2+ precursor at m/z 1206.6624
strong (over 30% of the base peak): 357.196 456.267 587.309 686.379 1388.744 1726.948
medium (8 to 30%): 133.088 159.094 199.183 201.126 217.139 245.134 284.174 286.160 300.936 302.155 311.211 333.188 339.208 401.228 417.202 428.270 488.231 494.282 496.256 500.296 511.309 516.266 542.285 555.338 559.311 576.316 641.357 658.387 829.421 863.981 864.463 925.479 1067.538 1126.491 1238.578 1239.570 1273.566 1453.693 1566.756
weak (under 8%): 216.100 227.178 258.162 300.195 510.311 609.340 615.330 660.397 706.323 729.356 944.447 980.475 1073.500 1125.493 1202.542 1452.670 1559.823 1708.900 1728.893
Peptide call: AVWVMVPAGIPTNSTIDTLIE(+57.02)K (long shot, 35%)
Neutral mass: 2411.310 Da
Assignments:
  587.309 b5
  456.267 b4
  1726.948 y16
  1388.744 y12
  686.379 b6
  357.196 b3
  159.094 imm(W)
  559.311 a5
  863.981 y16++
  339.208 PAGI internal
  286.160 VW internal
  417.202 WVM internal
  658.387 a6
  428.270 a4
  199.183 LI-CO internal
  216.100 TN internal
  227.178 LI internal
  660.397 y5
  258.162 VW-CO internal

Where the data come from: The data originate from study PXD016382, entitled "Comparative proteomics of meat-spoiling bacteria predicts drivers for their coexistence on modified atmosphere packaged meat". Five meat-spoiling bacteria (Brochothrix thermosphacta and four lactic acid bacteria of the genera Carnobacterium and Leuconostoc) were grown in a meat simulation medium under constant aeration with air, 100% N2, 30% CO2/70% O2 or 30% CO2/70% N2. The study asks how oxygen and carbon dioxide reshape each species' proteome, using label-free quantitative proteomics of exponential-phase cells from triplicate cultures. The sample: material: bacterial cells; medium: meat simulation medium; time: exponential growth phase. Protein digestion was performed with trypsin. MS2 spectra: HCD, acquired on Q Exactive HF-X.